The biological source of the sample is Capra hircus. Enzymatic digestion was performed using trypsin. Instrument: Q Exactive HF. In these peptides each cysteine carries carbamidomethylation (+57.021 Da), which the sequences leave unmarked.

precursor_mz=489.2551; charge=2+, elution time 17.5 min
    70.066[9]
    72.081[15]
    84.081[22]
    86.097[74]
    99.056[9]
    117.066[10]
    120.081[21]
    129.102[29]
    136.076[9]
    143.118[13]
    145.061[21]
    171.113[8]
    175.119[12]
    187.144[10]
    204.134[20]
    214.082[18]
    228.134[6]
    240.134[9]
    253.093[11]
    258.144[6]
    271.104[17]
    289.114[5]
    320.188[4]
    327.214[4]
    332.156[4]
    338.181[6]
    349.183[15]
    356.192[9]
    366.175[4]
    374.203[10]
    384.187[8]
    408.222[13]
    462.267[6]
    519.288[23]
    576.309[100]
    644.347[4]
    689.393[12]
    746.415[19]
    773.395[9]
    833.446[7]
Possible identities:
1) GSSGLGGISSR, 99%
Mods: none
Theoretical neutral mass: 976.4938 Da
Precursor mass error: +1.9 ppm
Share of listed intensity explained: 66%
Bonds covered: 8 of 10
Precursor neutral mass: 976.496 Da
Assigned peaks: y1 +R = 175.119; y3 +SS = 349.183; y4 +I = 462.267; y5 +G = 519.288; y6 +G = 576.309; y7 +L = 689.393; y8 +G = 746.415; y9 +S = 833.446; b2 +GS = 145.061; b4 +SG = 289.114; y3-NH3 = 332.156; y9-H2O++ = 408.222; b3-H2O = 214.082; b4-H2O = 271.104; b5-H2O = 384.187; a2 = 117.066; internal GL-CO = 143.118; internal GL = 171.113; internal GLG = 228.134; internal SGL-H2O = 240.134; internal SGL = 258.144; L/I immonium = 86.097